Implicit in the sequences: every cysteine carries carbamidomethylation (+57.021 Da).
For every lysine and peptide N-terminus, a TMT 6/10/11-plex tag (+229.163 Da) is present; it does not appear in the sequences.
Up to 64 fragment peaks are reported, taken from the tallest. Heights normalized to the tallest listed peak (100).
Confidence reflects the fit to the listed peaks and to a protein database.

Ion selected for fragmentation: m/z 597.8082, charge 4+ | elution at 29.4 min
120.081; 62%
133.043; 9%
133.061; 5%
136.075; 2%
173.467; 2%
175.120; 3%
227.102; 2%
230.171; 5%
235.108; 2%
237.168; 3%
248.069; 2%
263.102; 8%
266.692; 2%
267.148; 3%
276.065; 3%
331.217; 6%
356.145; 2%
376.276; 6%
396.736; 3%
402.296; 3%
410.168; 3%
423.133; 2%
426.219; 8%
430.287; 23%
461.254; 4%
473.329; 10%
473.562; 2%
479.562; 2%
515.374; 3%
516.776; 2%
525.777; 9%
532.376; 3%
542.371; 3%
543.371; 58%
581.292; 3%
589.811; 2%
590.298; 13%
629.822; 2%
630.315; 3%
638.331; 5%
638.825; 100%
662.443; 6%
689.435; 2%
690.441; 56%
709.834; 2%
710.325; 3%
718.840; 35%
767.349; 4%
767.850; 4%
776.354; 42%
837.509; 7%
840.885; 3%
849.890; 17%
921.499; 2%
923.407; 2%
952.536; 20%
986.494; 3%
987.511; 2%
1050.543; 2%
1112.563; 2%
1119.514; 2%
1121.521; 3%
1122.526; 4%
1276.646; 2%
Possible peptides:
1. TVLFFDCPEEEMEKR [99%]
Modifications: only the fixed ones | Elemental formula: C100[13C]8H168N22[15N]2O32S2 | Precursor error: +5.4 ppm | Matched intensity: 90% | Cleavages seen: 13 of 14 | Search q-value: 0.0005 | Stretches of unproven order: M12-E13
Ion assignments:
m/z 120.081: immonium F
m/z 133.043: immonium C(cam)
m/z 175.120: y1
m/z 227.102: int PE
m/z 230.171: whole tag
m/z 235.108: int FD-CO
m/z 248.069: int DC-CO
m/z 263.102: int FD
m/z 266.692: y2 2+
m/z 276.065: int DC
m/z 331.217: b1
m/z 356.145: int PEE
m/z 396.736: y4 2+
m/z 402.296: a2
m/z 410.168: int FFD
m/z 423.133: int FDC
m/z 426.219: y8 3+
m/z 430.287: b2
m/z 461.254: y5 2+
m/z 479.562: y9 3+
m/z 515.374: a3
m/z 516.776: y6-H2O 2+
m/z 525.777: y6 2+
m/z 532.376: y2
m/z 543.371: b3
m/z 581.292: y7-H2O 2+
m/z 590.298: y7 2+
m/z 629.822: y8-H2O 2+
m/z 630.315: y8-NH3 2+
m/z 638.825: y8 2+
m/z 662.443: a4
m/z 690.441: b4
m/z 709.834: y9-H2O 2+
m/z 710.325: y9-NH3 2+
m/z 718.840: y9 2+
m/z 767.349: y10-H2O 2+
m/z 767.850: y10-H2O 2+ iso1
m/z 776.354: y10 2+
m/z 837.509: b5
m/z 840.885: y11-H2O 2+
m/z 849.890: y11 2+
m/z 921.499: y5
m/z 952.536: b6
m/z 1050.543: y6
m/z 1112.563: b7
m/z 1276.646: y8

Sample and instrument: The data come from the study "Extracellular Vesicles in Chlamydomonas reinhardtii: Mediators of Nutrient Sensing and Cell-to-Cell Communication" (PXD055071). Sample species: Chlamydomonas reinhardtii. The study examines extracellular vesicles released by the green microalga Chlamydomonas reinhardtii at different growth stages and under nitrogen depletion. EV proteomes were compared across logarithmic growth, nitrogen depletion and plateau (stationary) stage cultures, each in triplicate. Recorded for this sample: material: extracellular vesicles from culture medium. Peptides were generated by digestion with trypsin. Fragmentation was carried out by HCD, with Orbitrap Fusion as the instrument.